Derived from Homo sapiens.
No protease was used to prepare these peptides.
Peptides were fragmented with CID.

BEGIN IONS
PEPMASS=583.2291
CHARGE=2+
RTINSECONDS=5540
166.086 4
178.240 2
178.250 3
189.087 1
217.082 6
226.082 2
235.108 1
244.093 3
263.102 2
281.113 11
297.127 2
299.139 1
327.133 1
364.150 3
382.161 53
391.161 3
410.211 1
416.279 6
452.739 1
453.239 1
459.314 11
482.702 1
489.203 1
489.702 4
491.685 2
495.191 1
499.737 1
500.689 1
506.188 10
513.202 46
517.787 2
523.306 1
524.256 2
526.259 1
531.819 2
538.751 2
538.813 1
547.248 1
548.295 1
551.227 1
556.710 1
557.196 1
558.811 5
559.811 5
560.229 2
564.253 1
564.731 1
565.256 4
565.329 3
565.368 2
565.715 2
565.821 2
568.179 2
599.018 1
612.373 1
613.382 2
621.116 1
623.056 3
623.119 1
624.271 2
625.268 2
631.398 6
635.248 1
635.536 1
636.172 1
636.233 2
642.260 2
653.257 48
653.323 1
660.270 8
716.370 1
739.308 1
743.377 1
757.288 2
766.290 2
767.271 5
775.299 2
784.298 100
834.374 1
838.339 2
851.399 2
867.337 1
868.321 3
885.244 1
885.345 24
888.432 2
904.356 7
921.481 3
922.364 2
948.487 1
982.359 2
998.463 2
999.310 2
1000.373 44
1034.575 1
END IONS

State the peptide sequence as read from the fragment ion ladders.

A neutral mass of 1164.444 Da follows from the precursor at m/z 583.2291 with charge 2+.

y series read C-terminus first; origin at water plus a proton (19.018):
y1 166.086: +147.068 = F
y2 281.113: +115.027 = D
y3 382.161: +101.048 = T
y4 513.202: +131.041 = M
y5 660.270: +147.068 = F
y6 775.299: +115.029 = D
y7 922.364: +147.065 = F
MH+ minus the last y ion: 243.09 = a gap consistent with D + Q, or E + N, or G + W

Beginning at a proton (1.007), read the b ions from the N-terminus:
b2 244.093: +243.086 = a gap consistent with D + Q, or E + N, or G + W
b3 391.161: +147.068 = F
b4 506.188: +115.027 = D
b5 653.257: +147.069 = F
b6 784.298: +131.041 = M
b7 885.345: +101.047 = T
b8 1000.373: +115.028 = D
The whole peptide (MH+ - H2O) lies 147.07 above the last b ion, matching F

Sequence with mass gaps: <243.086>FDFMTDF.

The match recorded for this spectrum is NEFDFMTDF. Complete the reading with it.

- NE: calculated 243.086, observed 243.086
The whole peptide comes to 1164.443 Da, against 1164.444 measured.

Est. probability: 0.99
Matched peaks: 166.086: y1, 189.087: internal TD-CO, 217.082: internal TD, 226.082: b2-H2O, 244.093: b2, 263.102: y2-H2O, 281.113: y2, 364.150: y3-H2O, 382.161: y3, 391.161: b3, 495.191: y4-H2O, 506.188: b4, 513.202: y4, 635.248: b5-H2O, 636.233: b5-NH3, 642.260: y5-H2O, 653.257: b5, 660.270: y5, 757.288: y6-H2O, 766.290: b6-H2O, 767.271: b6-NH3, 775.299: y6, 784.298: b6, 867.337: b7-H2O, 868.321: b7-NH3, 885.345: b7, 904.356: y7-H2O, 922.364: y7, 982.359: b8-H2O, 1000.373: b8